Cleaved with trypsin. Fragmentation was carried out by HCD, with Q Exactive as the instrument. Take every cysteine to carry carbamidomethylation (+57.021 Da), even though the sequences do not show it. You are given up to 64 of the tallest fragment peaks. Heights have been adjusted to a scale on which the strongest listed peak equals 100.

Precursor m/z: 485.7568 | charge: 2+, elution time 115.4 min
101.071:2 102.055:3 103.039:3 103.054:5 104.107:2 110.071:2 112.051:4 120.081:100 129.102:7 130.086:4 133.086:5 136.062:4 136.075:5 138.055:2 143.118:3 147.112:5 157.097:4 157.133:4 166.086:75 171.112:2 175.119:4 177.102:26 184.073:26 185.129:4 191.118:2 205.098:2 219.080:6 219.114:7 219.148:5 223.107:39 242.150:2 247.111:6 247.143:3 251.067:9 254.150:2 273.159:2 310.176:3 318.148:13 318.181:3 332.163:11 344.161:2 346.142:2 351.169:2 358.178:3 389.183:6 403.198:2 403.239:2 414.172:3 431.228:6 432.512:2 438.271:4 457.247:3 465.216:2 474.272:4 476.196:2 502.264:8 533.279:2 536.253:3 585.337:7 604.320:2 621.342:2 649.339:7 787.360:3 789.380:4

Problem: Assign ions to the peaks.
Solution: 166.086 -> y1+ | 223.107 -> y2+ | 185.129 -> b2+ | 332.163 -> b3+ | 431.228 -> b4+ | 502.264 -> b5+ | 649.339 -> b6+ | 205.098 -> y2-H2O+ | 438.271 -> b5-CH4SO+ | 585.337 -> b6-CH4SO+ | 157.133 -> a2+ | 403.239 -> a4+ | 474.272 -> a5+ | 621.342 -> a6+ | 129.102 -> internal-VG-CO | 143.118 -> internal-VA-CO | 157.097 -> internal-VG | 171.112 -> internal-VA | 191.118 -> internal-AF-CO | 219.080 -> internal-AM(ox) | 219.114 -> internal-AF | 219.148 -> internal-FV-CO | 247.111 -> internal-M(ox)V | 247.143 -> internal-FV | 318.148 -> internal-AM(ox)V | 318.181 -> internal-VAF | 389.183 -> internal-AM(ox)VA | 465.216 -> internal-M(ox)VAF | 120.081 -> imm. F

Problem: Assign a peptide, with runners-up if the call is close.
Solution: LAM(ox)VAFVGF [high, 99%]

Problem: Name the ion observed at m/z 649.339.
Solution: Peak at m/z 649.339, assigned b6+: the first 6 residues (LAMVAF), charge 1+.